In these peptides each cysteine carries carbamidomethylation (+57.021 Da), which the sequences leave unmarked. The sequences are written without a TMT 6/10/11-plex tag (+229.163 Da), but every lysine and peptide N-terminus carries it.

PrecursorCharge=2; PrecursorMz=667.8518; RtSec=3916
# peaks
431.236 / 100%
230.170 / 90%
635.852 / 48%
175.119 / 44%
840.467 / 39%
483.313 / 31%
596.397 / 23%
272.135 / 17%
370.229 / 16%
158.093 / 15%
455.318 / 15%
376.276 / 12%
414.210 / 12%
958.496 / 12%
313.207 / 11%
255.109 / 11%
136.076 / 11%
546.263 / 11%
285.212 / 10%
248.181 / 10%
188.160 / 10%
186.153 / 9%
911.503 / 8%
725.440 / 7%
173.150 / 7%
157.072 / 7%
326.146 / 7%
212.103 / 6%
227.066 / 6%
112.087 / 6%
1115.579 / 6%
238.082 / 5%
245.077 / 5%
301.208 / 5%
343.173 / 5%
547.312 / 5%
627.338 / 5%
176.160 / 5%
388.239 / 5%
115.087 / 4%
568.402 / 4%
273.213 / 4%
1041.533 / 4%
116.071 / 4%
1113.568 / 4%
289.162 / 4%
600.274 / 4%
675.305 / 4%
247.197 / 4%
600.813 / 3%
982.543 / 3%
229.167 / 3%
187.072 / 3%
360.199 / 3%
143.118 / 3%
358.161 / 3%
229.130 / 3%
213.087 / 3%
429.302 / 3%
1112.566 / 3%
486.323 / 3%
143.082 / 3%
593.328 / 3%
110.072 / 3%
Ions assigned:
y(1): 175.119
y(2): 289.162
y(3): 360.199
y(4): 431.236
y(5): 546.263
y(6): 675.305
y(9): 958.496
b(3): 547.312
y(1)-NH3: 158.093
y(2)-NH3: 272.135
y(3)-NH3: 343.173
y(4)-NH3: 414.210
b(2)-CH4SO: 370.229
b(3)-CH4SO: 483.313
b(4)-CH4SO: 596.397
b(5)-CH4SO: 725.440
b(6)-CH4SO: 840.467
b(7)-CH4SO: 911.503
b(8)-CH4SO: 982.543
parent-CH4SO^2: 635.852
internal-IED: 358.161
Imm-R-NH3: 112.087
intact tag: 230.170
Call: M[+15.9949]GLIEDAANR
Assignment confidence: near certain, 99%
Modified residues: oxidation on M1 | Elemental formula: C52[13C]4H96N15[15N]O19S | Calculated monoisotopic mass: 1333.6863 Da | Mass error: +2.1 ppm | Explained intensity: 68% | Bonds covered: 8 of 9 | Protein: Histidine kinase/HSP90-like ATPase domain-containing protein (EMIHUDRAFT_449776, R1D521) | Residues whose order the peaks leave open: G2-L3

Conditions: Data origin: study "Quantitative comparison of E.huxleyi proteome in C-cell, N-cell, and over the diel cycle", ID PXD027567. Taxon: Emiliania huxleyi. Protease for the digest: trypsin. Note that the data were acquired on Q Exactive HF with HCD fragmentation.